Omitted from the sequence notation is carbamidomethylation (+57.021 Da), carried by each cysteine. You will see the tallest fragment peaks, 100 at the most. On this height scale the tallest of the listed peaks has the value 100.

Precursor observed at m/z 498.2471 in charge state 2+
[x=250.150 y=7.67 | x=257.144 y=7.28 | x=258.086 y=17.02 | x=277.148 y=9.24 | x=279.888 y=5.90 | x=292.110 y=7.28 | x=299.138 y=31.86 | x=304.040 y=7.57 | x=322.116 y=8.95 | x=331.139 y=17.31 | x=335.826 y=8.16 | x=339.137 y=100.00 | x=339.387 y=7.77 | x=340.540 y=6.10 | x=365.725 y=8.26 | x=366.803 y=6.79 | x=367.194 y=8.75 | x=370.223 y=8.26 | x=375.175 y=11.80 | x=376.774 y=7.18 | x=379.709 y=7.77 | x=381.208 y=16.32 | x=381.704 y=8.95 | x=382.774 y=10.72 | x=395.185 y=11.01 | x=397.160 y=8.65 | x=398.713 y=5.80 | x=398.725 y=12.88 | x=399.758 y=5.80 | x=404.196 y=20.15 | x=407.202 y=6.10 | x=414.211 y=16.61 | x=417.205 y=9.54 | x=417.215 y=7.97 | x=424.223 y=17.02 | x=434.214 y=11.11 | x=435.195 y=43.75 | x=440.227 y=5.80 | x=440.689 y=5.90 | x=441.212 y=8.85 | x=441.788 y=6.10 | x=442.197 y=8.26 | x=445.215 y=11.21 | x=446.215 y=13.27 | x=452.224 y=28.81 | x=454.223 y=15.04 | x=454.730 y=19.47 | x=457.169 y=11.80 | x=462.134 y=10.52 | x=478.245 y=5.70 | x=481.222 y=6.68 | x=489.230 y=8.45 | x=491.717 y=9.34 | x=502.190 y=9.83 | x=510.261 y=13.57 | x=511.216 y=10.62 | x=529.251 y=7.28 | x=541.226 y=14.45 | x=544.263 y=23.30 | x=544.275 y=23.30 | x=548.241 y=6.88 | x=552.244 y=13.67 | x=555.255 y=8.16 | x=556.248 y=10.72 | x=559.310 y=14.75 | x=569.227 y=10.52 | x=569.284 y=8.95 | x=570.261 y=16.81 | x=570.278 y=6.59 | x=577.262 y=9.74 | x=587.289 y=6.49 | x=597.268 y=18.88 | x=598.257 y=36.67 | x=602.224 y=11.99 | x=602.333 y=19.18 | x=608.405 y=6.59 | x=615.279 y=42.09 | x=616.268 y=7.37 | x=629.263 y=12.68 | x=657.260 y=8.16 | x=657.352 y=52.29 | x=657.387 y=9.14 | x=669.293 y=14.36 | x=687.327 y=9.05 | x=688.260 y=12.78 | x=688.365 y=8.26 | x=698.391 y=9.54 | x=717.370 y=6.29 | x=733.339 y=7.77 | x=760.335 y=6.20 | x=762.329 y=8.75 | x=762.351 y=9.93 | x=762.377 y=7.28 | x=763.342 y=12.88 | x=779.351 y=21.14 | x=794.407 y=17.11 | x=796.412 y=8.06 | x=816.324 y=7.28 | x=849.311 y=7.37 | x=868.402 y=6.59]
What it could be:
* SNHIYYAK (near certain)
Mods: none
Molecular formula: C46H66N12O13
Error: -7.6 ppm
Share of listed intensity explained: 39%
Neutral mass: 994.480 Da
Order taken from the database: Y6-K8
Fragment assignments:
y3+: 381.208
y4+: 544.275
y5+: 657.352
y6+: 794.407
y7++: 454.730
b3+: 339.137
b4+: 452.224
b5+: 615.279
y7-NH3++: 446.215
b3-NH3+: 322.116
b4-H2O+: 434.214
b4-NH3+: 435.195
b5-H2O+: 597.268
b5-NH3+: 598.257
b5-H2O++: 299.138
b6-H2O+: 760.335
a4+: 424.223
a5+: 587.289
int(HIY): 414.211

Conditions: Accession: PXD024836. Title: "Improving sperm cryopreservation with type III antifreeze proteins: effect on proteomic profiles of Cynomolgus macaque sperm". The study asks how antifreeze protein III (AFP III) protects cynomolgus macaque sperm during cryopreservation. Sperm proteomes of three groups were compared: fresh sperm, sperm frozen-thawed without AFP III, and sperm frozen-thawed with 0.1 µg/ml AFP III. Recorded for this sample: organism: Macaca fascicularis; material: sperm. The peptides result from digestion with trypsin. Spectrometer: timsTOF Pro.